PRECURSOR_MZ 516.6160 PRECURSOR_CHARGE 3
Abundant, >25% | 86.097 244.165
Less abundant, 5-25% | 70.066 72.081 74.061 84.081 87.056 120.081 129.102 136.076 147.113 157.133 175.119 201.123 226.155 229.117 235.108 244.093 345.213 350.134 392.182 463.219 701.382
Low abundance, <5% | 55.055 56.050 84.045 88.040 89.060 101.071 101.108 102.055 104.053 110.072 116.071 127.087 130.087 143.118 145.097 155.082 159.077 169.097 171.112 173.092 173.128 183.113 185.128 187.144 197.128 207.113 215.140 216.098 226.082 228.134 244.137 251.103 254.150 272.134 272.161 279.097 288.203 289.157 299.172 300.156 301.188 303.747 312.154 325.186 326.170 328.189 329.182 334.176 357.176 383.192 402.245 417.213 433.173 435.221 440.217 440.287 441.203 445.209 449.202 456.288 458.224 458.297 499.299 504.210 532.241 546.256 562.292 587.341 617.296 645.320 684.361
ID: LDYAVTALNELTPK (confidence 0.99)
Mass error: +1.2 ppm | Backbone bonds with an ion: 10 of 13 | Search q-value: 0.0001 | Protein: Lipid II isoglutaminyl synthase (glutamine-hydrolyzing) subunit MurT (murT, A0ABN9YR57) | Species: Fructobacillus tropaeoli | Observed mass: 1546.826 Da
Interpreted peaks:
y1	147.11
y1++	74.06
y2	244.17
y3	345.21
y4	458.30
y5	587.34
y6	701.38
b2	229.12
b3	392.18
b4	463.22
b5	562.29
y1-H2O	129.10
y1-NH3	130.09
y2-H2O	226.16
y3-NH3	328.19
y4-H2O	440.29
y6-NH3	684.36
b4-H2O	445.21
b6-H2O	645.32
a2	201.12
a4	435.22
int. AV-CO	143.12
int. TA-CO	145.10
int. TA-H2O	155.08
int. AL-CO	157.13
int. AV	171.11
int. TA	173.09
int. AL	185.13
int. LT-CO	187.14
int. LT-H2O	197.13
int. YA-CO	207.11
int. LT	215.14
int. NE-CO	216.10
int. NE-H2O	226.08
int. LN	228.13
int. YA	235.11
int. NE	244.09
int. DY-CO	251.10
int. AVT-H2O	254.15
int. AVT	272.16
int. DY	279.10
int. ALN	299.17
int. YAV	334.18
int. DYA	350.13
int. LNE	357.18
int. DYAV	449.20
int. NELT	458.22
P immonium	70.07
V immonium	72.08
E-H2O immonium	84.05
K-NH3 immonium	84.08
L/I immonium	86.10
N immonium	87.06
D immonium	88.04
K immonium	101.11
E immonium	102.06
Y immonium	136.08

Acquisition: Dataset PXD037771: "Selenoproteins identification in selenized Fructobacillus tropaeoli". This sample is of Fructobacillus tropaeoli origin. The study examines how the lactic acid bacterium Fructobacillus tropaeoli CRL 2034 makes selenoproteins. Cells were grown with 0 or 5 ppm selenium, and their cell-free extracts were separated by size-exclusion chromatography with selenium detection by ICP-MS. The main selenium peak was then digested and analysed by shotgun proteomics. Conditions of this sample: strain: CRL 2034; material: cell-free extract; medium: MRSf; time: 24 h growth; extract: size-exclusion chromatography selenium peak fraction, trypsin digest. Cleaved with trypsin. Acquisition: HCD on Q Exactive HF.